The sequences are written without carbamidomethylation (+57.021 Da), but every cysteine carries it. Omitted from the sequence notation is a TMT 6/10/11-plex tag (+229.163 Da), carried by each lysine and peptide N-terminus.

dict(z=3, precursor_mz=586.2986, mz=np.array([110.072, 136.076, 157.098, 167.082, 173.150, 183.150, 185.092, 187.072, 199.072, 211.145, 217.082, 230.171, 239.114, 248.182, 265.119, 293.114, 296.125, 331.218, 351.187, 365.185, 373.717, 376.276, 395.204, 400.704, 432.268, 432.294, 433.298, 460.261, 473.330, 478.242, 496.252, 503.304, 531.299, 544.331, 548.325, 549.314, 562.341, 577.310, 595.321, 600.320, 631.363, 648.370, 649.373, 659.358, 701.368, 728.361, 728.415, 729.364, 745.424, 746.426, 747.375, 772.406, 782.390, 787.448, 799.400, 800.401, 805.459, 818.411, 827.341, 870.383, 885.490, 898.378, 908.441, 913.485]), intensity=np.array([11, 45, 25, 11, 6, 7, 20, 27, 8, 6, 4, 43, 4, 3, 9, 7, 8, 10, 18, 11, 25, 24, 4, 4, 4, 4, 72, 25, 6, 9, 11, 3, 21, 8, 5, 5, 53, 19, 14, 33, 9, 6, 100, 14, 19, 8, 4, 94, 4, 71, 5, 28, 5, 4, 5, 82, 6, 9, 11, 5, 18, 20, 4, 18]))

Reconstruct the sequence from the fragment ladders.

Charge 3+ and m/z 586.2986 put the neutral mass of the precursor at 1755.874 Da.

y series read C-terminus first; origin at water plus a proton (19.018):
y1 376.276: +357.258 = K(+229.16)
y2 433.298: +57.022 = G
y3 562.341: +129.043 = E
y4 649.373: +87.032 = S
y5 746.426: +97.053 = P
From the final y ion to the full peptide (MH+): 1010.46 = an open gap

b series read N-terminus first; origin at a proton (1.007):
b1 331.218: +330.211 = T with the terminal +229.16
b2 460.261: +129.043 = E
b3 531.299: +71.038 = A
b? 827.341: +296.042 = an open gap
b? 898.378: +71.037 = A

Between the cleavages of b 898.378 and y 746.426, by the precursor mass: 113.08 = L/I

The steps fix TEA<gap 296.042>ALPSEGK, where a mass stands for residues that they leave open. L stands for leucine or isoleucine, which have the same mass.

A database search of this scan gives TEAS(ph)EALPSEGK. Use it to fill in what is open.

Gap 296.042 -> S(ph)E (296.041)
The peptide's calculated mass is 1755.870 Da.

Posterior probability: 0.99
Annotation:
m/z 157.10: internal PS-28
m/z 167.08: internal PS-18
m/z 183.15: internal LP-28
m/z 185.09: internal PS
m/z 187.07: internal EG
m/z 199.07: internal SE-18
m/z 211.15: internal LP
m/z 217.08: internal SE
m/z 230.17: tag ion
m/z 331.22: b1
m/z 373.72: y5^2+
m/z 376.28: y1
m/z 432.27: a2
m/z 433.30: y2
m/z 460.26: b2
m/z 503.30: a3
m/z 531.30: b3
m/z 544.33: y3-18
m/z 562.34: y3
m/z 600.32: b4-98
m/z 631.36: y4-18
m/z 649.37: y4
m/z 728.42: y5-18
m/z 729.36: b5-98
m/z 746.43: y5
m/z 800.40: b6-98
m/z 827.34: b5
m/z 870.38: a6
m/z 898.38: b6
m/z 913.49: b7-98